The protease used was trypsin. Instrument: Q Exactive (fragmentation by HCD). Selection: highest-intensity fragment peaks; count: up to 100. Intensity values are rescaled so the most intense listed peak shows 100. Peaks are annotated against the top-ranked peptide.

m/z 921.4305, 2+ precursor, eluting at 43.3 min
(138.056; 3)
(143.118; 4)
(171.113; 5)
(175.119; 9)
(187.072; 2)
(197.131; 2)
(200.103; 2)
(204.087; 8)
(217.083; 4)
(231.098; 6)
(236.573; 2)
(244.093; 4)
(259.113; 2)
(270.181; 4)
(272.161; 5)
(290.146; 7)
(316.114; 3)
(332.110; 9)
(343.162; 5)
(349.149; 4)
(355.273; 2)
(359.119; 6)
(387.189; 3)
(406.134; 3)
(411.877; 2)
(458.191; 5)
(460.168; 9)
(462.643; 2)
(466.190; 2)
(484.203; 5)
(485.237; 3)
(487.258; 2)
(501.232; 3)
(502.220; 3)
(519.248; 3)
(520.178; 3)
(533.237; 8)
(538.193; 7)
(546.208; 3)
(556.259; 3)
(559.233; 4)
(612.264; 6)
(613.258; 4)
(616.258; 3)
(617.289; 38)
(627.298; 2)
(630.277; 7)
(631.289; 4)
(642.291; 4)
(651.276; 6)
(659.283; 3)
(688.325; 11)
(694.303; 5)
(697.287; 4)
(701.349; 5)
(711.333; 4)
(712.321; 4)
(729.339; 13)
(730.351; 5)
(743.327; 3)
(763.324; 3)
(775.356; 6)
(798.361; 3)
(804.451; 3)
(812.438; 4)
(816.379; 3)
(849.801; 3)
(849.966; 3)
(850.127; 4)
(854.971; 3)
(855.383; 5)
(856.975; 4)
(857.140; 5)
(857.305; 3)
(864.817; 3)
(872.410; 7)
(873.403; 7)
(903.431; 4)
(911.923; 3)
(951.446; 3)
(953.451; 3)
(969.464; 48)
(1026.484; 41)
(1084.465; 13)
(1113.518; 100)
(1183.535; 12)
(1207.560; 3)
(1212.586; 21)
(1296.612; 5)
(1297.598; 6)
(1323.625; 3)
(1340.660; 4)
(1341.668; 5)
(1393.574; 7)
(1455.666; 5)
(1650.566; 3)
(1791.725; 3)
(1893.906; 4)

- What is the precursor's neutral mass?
  Neutral mass: 1840.846 Da; formula: (m/z − 1.00728) × 2.

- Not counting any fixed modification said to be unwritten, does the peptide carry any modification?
  Negative.

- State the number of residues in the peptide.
  Residue count: 18.

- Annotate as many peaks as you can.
  175.119 is y(1) +R | 290.146 is y(2) +D | 617.289 is y(5) +PTE | 688.325 is y(6) +A | 775.356 is y(7) +S | 872.410 is y(8) +P | 969.464 is y(9) +P | 485.237 is y(9)²⁺ | 1026.484 is y(10) +G | 1113.518 is y(11) +S | 1212.586 is y(12) +V | 1340.660 is y(13) +Q | 1455.666 is y(14) +D | 171.113 is b(2) +GL | 272.161 is b(3) +T | 387.189 is b(4) +D | 502.220 is b(5) +D | 630.277 is b(6) +Q | 729.339 is b(7) +V | 816.379 is b(8) +S | 873.403 is b(9) +G | 951.446 is y(9)-H2O | 1323.625 is y(13)-NH3 | 484.203 is b(5)-H2O | 612.264 is b(6)-H2O | 711.333 is b(7)-H2O | 712.321 is b(7)-NH3 | 798.361 is b(8)-H2O | 855.383 is b(9)-H2O | 1207.560 is b(13)-H2O | 143.118 is a(2) | 701.349 is a(7) | 217.083 is internal TD | 231.098 is internal TE | 244.093 is internal DQ | 332.110 is internal TDD | 343.162 is internal DQV | 359.119 is internal DDQ | 458.191 is internal DDQV | 460.168 is internal TDDQ | 1341.668 is y(13)+i

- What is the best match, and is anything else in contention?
  GLTDDQVSGPPSAPTEDR, 99%

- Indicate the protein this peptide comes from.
  TFG protein (Tfg, Q9Z1A1), residues 187 to 204.

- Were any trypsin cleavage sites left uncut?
  Count: 0.

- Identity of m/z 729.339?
  m/z 729.339 is labelled b(7), which refers to the first 7 residues (GLTDDQV), charge 1+.